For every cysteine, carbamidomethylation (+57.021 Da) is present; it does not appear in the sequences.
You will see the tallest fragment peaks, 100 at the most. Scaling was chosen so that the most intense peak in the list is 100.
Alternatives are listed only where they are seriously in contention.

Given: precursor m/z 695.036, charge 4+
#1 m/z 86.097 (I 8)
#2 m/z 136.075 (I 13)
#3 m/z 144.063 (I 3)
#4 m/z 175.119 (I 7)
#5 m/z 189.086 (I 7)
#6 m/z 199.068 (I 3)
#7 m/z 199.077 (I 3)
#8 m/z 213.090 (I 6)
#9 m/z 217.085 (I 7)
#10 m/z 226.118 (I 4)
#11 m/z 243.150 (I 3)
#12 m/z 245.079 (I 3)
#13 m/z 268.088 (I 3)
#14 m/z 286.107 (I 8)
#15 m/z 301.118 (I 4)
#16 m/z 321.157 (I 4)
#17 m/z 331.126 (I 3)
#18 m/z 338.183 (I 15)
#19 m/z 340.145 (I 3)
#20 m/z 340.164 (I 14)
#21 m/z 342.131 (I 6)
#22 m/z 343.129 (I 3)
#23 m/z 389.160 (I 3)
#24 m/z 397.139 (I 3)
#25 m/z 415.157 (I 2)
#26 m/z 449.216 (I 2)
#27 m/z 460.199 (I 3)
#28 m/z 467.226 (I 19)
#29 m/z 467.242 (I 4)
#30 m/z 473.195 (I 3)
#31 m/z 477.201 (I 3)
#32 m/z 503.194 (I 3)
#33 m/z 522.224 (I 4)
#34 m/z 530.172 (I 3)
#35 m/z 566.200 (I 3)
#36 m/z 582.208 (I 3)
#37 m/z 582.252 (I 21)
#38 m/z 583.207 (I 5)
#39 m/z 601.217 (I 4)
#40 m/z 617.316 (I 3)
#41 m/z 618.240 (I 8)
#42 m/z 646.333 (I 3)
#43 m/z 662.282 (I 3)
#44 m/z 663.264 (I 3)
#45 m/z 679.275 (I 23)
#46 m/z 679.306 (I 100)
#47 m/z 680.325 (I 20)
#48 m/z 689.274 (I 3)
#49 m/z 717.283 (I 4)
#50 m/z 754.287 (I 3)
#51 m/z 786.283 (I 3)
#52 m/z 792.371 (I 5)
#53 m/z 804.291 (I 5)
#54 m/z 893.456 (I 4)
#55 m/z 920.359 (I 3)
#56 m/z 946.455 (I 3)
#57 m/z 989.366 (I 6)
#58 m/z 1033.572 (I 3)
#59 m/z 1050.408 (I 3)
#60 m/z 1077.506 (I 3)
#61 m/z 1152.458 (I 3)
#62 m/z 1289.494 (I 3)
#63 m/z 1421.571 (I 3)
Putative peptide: DTSENADGQSDENKDDYTIPDEYR
Posterior probability: 0.90
Calculated monoisotopic mass: 2776.1220 Da
Matched intensity: 59%
Backbone bonds with an ion: 7 of 23
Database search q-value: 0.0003
Source protein: Matrin-3 (MATR3, P43243)
Position in protein: 757-780
Taxon: Homo sapiens
Neutral mass: 2776.115 Da
Annotation: 175.119 = y1+, 338.183 = y2+, 467.226 = y3+, 582.252 = y4+, 679.306 = y5+, 217.085 = b2+, 618.240 = b6+, 321.157 = y2-NH3+, 449.216 = y3-H2O+, 662.282 = y5-NH3+, 199.068 = b2-H2O+, 286.107 = b3-H2O+, 530.172 = b5-NH3+, 601.217 = b6-NH3+, 189.086 = a2+, 245.079 = internal-DE, 301.118 = internal-NAD, 331.126 = internal-SEN, 342.131 = internal-PDE, 522.224 = internal-KDDY, 86.097 = imm. L/I, 136.075 = imm. Y

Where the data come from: The biological source of the sample is Homo sapiens. The sample: material: induced pluripotent stem cells; strain: 32R1-P32. Enzyme: trypsin. Instrument for these spectra: TripleTOF 5600.